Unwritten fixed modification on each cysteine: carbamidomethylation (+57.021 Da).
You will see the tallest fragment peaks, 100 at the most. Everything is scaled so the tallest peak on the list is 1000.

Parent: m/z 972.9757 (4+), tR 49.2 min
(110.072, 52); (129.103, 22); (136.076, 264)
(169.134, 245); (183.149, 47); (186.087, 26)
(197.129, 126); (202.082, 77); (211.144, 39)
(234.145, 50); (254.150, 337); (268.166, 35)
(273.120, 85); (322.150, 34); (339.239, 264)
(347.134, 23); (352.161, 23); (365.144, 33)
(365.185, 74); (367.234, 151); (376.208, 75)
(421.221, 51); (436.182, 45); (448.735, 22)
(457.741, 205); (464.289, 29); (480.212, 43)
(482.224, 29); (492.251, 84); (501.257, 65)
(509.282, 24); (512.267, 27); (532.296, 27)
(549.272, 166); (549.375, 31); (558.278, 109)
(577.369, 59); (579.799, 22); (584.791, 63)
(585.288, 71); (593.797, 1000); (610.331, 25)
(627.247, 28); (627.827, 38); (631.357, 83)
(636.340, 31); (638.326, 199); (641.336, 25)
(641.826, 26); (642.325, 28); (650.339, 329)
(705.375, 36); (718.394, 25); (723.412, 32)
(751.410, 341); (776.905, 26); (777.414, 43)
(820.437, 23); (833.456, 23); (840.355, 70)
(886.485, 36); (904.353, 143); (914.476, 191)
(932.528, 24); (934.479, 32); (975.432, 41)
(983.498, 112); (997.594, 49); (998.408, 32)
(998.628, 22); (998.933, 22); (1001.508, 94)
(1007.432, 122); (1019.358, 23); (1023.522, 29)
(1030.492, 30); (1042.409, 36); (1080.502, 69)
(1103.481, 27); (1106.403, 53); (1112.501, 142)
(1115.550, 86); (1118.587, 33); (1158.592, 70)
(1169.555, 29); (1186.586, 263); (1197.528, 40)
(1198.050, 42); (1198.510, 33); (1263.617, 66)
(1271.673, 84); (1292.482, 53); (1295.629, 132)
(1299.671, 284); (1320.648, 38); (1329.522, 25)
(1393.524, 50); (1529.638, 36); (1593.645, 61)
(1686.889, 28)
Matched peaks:
234.145 → y2
365.185 → y3
480.212 → y4
627.247 → y5
904.353 → y8
1106.403 → y10
1292.482 → y12
1393.524 → y13
1593.645 → y15
1007.432 → y19^2
1112.501 → y21^2
509.282 → b5
638.326 → b6
751.410 → b7
376.208 → b7^2
914.476 → b8
457.741 → b8^2
1001.508 → b9
501.257 → b9^2
1115.550 → b10
558.278 → b10^2
1186.586 → b11
593.797 → b11^2
1299.671 → b12
650.339 → b12^2
776.905 → b15^2
833.456 → b16^2
129.103 → y1-18
840.355 → y8-64
1042.409 → y10-64
1329.522 → y13-64
1529.638 → y15-64
975.432 → y19-64^2
1080.502 → y21-64^2
421.221 → b4-17
448.735 → b8-18^2
983.498 → b9-18
549.272 → b10-18^2
1169.555 → b11-17
584.791 → b11-18^2
585.288 → b11-17^2
641.336 → b12-18^2
641.826 → b12-17^2
610.331 → a6
723.412 → a7
886.485 → a8
1158.592 → a11
1271.673 → a12
169.134 → internal PV-28
183.149 → internal LP-28
186.087 → internal NA
197.129 → internal PV
202.082 → internal SN
211.144 → internal LP
254.150 → internal PVG
268.166 → internal GLP
273.120 → internal SNA
322.150 → internal PSH
347.134 → internal YSN-18
365.144 → internal YSN
367.234 → internal LPVG
436.182 → internal YSNA
464.289 → internal PVGLP
482.224 → internal PPSAE
577.369 → internal PVGLPL
631.357 → internal PLPSHV
110.072 → imm(H)
136.076 → imm(Y)
642.325 → b12-17^2 13C
777.414 → b15^2 13C
ID: RPPSAELYSNALPVGLPLPSHVSLTGESDGGYM(ox)DMSK
Est. probability: 98%
Elemental formula: C169H266N44O57S2 | Calculated mass: 3887.8710 Da | Mass error: +0.7 ppm | Bonds covered: 20 of 36 | Organism: Homo sapiens | Precursor neutral mass: 3887.874 Da | Order not fixed by the main ion series: R1-A5, P13-G15, P17-L18, P19-V22, S23-L24, G26-E27, S28-D29, G30-Y32, S36-K37

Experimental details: In terms of species, the sample is from Homo sapiens. The protease here was trypsin. Ions fragmented via HCD.